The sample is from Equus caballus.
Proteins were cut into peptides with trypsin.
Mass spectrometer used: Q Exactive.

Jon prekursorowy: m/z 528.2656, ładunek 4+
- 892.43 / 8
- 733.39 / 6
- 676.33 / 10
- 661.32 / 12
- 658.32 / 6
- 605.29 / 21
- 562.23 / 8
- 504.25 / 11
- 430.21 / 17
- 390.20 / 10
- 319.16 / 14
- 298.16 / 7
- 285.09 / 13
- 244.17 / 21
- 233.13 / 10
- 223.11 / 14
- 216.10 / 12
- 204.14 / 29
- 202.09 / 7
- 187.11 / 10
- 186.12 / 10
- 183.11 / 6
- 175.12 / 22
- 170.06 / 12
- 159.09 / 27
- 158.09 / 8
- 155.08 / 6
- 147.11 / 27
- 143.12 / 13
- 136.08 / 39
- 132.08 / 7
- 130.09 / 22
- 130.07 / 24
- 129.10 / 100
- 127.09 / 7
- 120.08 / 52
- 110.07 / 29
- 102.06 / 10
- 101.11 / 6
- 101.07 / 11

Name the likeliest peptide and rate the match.
  KWDPYKQGFGNIATNADGK: very strong, 99%

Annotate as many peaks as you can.
y1-18 (129.10), immonium F (120.08), immonium Y (136.08), y2 (204.14), immonium W (159.09), y1 (147.11), y1-17 (130.09), y6 (605.29), b3 (430.21), y3 (319.16), int(TN) (216.10), b11(2+) (661.32), immonium Q (101.07), y5 (504.25), y2-18 (186.12), y7 (676.33), y4 (390.20), y2-17 (187.11), b2(2+) (158.09), b2-17 (298.16), y7-18 (658.32), a1 (101.11)

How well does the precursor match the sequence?
The theoretical value, m/z 528.2643, yields a relative error of +2.5 ppm.

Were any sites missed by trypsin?
2 missed: after K1 and K6.

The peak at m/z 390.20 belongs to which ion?
m/z 390.20 is labelled y4, which refers to the last 4 residues (ADGK), charge 1+.

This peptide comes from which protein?
Fibrinogen beta chain (FGB, F6PH38), residues 299 to 317.